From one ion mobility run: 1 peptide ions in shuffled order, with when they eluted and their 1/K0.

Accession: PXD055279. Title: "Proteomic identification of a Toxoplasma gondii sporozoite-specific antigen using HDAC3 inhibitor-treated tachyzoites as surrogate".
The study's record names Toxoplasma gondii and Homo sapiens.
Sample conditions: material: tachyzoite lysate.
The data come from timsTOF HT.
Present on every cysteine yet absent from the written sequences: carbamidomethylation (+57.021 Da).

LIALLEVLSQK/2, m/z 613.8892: 18.4 min, 1/K0 0.969